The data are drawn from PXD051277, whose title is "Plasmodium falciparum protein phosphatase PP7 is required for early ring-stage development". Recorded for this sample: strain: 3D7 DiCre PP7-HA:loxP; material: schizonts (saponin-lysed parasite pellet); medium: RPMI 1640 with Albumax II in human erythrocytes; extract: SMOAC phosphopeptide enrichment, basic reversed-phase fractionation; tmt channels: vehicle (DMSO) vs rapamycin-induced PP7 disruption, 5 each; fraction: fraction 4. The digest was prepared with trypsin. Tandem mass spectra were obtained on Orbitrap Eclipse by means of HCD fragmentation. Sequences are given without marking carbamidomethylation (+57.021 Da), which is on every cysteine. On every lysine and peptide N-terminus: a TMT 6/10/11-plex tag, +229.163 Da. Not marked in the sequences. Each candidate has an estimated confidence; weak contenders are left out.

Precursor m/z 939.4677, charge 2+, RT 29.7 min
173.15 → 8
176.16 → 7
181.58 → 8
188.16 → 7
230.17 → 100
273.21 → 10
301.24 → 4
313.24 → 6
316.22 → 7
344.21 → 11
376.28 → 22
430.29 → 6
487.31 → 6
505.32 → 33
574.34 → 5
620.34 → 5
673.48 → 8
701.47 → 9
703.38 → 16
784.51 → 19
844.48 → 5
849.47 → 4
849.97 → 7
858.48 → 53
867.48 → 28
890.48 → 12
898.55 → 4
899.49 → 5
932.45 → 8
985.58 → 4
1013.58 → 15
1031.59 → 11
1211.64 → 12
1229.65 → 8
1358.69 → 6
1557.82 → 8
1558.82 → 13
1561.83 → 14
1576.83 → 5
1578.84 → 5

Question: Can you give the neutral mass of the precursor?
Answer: With 1.00728 as the proton mass, (m/z − 1.00728) × 2 = 1876.921 Da.

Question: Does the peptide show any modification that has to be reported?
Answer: Yes, the peptide is modified: phosphorylation on T3 and oxidation on M6.

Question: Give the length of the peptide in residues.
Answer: 9 residues in total.

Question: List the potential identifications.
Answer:
1. NKT(ph)NDM(ox)DEK (prob. 99%)

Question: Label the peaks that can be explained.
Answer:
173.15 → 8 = unknown
176.16 → 7 = unknown
181.58 → 8 = unknown
188.16 → 7 = unknown
230.17 → 100 = intact tag
273.21 → 10 = unknown
301.24 → 4 = unknown
313.24 → 6 = unknown
316.22 → 7 = a1+
344.21 → 11 = b1+
376.28 → 22 = y1+
430.29 → 6 = unknown
487.31 → 6 = y2-H2O+
505.32 → 33 = y2+
574.34 → 5 = unknown
620.34 → 5 = y3+
673.48 → 8 = a2+
701.47 → 9 = b2+
703.38 → 16 = y4-CH4SO+
784.51 → 19 = b3-H3PO4+
844.48 → 5 = unknown
849.47 → 4 = unknown
849.97 → 7 = unknown
858.48 → 53 = unknown
867.48 → 28 = unknown
890.48 → 12 = prec-H3PO4++
898.55 → 4 = b4-H3PO4+
899.49 → 5 = unknown
932.45 → 8 = y6-CH4SO+
985.58 → 4 = unknown
1013.58 → 15 = b5-H3PO4+
1031.59 → 11 = unknown
1211.64 → 12 = unknown
1229.65 → 8 = unknown
1358.69 → 6 = unknown
1557.82 → 8 = unknown
1558.82 → 13 = unknown
1561.83 → 14 = unknown
1576.83 → 5 = unknown
1578.84 → 5 = unknown

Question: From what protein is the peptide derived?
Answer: Secreted ookinete protein, putative (PF3D7_0108700, Q8I255), residues 926 to 934.

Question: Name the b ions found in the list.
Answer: b1 and b2.